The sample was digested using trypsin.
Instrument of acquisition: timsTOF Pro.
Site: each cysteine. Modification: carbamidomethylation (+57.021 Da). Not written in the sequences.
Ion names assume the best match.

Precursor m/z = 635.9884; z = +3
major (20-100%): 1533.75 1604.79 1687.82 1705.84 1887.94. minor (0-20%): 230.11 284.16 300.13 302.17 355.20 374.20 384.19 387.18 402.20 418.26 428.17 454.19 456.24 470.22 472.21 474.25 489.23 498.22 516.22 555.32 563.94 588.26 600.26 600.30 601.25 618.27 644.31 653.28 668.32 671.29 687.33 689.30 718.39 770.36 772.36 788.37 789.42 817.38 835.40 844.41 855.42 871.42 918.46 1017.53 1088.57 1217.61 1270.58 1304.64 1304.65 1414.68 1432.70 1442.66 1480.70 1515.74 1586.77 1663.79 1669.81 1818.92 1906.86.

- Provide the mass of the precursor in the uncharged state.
  The neutral mass is 1904.943 Da, from (m/z − 1.00728) × 3.

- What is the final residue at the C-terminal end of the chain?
  Lysine, i.e. K.

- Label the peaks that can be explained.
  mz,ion
1705.84,y16
1533.75,y14
1687.82,y16-H2O
1604.79,y15
918.46,y8
1432.70,y13
1414.68,y13-H2O
555.32,y5
789.42,y7
1515.74,y14-H2O
844.41,y16-H2O^2+
1017.53,y9
1088.57,y10
718.39,y6
302.17,b3
871.42,b9-H2O
1586.77,y15-H2O
1304.65,y12
355.20,b4-H2O
1818.92,y17
1217.61,y11
284.16,b3-H2O
418.26,y4
474.25,b5
456.24,b5-H2O
402.20,int. TATQ
230.11,int. TQ
600.30,y11-H2O^2+

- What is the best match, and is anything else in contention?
  SITATQSEAVEAYHTAVK
Probability correct: 0.99
Competing matches: -

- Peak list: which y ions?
  y4, y5, y6, y7, y8, y9, y10, y11, y12, y13, y14, y15, y16 and y17.